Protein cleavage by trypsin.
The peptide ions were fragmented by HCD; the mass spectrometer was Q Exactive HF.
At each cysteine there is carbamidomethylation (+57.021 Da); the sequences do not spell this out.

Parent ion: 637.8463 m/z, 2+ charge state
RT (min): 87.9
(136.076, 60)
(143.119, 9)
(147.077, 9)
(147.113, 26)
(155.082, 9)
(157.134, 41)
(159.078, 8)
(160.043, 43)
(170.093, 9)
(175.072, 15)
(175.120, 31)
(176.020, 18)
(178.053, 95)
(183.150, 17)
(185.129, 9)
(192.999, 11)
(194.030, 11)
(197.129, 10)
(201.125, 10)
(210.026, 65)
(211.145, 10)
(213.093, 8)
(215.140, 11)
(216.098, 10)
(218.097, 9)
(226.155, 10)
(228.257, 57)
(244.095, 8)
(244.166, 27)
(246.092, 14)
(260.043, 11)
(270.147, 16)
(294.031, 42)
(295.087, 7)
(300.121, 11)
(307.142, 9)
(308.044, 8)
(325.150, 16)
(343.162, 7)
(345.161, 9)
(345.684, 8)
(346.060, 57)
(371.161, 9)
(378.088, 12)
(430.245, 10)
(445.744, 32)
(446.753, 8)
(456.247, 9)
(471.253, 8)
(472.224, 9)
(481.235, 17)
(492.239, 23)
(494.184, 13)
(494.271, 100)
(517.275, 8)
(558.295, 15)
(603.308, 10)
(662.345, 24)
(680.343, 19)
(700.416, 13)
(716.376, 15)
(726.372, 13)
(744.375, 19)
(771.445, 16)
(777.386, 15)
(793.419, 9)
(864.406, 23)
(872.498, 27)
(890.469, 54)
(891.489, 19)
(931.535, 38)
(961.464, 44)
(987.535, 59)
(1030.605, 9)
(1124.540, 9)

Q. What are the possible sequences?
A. SSIPPIYSWPK
Probability correct: 99%
Other candidates: none

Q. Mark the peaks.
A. 136.076 Imm-Y; 147.077 a2; 147.113 y1; 175.072 b2; 226.155 y2-H2O; 244.166 y2; 270.147 b3-H2O; 430.245 y3; 445.744 y7^2; 494.271 y8^2; 517.275 y4; 558.295 int(PPIYS); 680.343 y5; 744.375 int(PPIYSW); 987.535 y8

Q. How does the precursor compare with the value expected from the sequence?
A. The error is +5.8 ppm, given a calculated m/z of 637.8426.